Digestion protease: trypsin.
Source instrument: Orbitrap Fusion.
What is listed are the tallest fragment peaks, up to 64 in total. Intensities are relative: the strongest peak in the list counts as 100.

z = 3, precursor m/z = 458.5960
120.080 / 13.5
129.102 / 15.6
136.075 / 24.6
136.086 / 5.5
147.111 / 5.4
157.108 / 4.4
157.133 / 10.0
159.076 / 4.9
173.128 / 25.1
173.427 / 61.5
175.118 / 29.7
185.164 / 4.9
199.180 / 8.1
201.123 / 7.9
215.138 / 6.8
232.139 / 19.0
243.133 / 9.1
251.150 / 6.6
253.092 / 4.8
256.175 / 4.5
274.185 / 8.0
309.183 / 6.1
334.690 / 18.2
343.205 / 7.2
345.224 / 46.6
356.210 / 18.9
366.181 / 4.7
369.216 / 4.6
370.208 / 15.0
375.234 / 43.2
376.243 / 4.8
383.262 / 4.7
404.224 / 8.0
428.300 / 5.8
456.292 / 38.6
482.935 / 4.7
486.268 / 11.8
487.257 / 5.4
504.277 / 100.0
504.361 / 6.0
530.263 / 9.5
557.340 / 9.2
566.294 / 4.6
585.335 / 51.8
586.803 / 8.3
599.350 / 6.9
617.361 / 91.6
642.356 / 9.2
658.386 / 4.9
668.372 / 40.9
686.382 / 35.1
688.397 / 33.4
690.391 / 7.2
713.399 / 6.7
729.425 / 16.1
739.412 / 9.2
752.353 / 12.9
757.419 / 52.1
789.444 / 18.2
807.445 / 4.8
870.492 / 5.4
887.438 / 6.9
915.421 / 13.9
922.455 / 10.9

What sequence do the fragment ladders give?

For the precursor at m/z 458.5960 in charge state 3+, the neutral mass is 1372.766 Da.

y fragments, read from the C-terminus, starting with one water and one proton (19.018):
y1 175.118: +156.100 = R
y2 274.185: +99.067 = V
y3 375.234: +101.049 = T
y4 504.277: +129.043 = E
y5 617.361: +113.084 = L/I
y6 688.397: +71.036 = A
y7 789.444: +101.047 = T
Last y -> MH+ (whole peptide): 584.33 = a stretch that the mass alone does not identify

Reading the b ions from the N-terminus, with a proton (1.007) as the start:
b2 256.175: +255.168 = a gap that fits R + V (order open)
b3 343.205: +87.030 = S
b4 456.292: +113.087 = L/I
b5 585.335: +129.043 = E
b6 686.382: +101.047 = T
b7 757.419: +71.037 = A

So far the sequence reads <gap 255.168>SLETALETVR, with masses in place of the unread parts. L stands for leucine or isoleucine, which have the same mass.

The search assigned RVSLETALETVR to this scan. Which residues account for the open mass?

RV accounts for the 255.168 gap (calc. 255.170).
The peptide's calculated mass is 1372.767 Da.

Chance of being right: 0.99
Fragment matches:
* 120.080 = b2-NH3^2+
* 157.108 = y1-H2O
* 175.118 = y1
* 215.138 = internal LE-CO
* 243.133 = internal LE
* 256.175 = b2
* 274.185 = y2
* 309.183 = y5^2+
* 334.690 = b6-H2O^2+
* 343.205 = b3
* 370.208 = b7-H2O^2+
* 375.234 = y3
* 428.300 = a4
* 456.292 = b4
* 486.268 = y4-H2O
* 504.277 = y4
* 557.340 = a5
* 585.335 = b5
* 599.350 = y5-H2O
* 617.361 = y5
* 658.386 = a6
* 668.372 = b6-H2O
* 686.382 = b6
* 688.397 = y6
* 729.425 = a7
* 739.412 = b7-H2O
* 757.419 = b7
* 789.444 = y7
Likely co-fragmented peptide: SILHDEGYLLGR, charge 3, m/z 458.25; its peaks: b2 201.123, y2 232.139, y3 345.224, b5 566.294, b7 752.353, b8 915.421, y8 922.455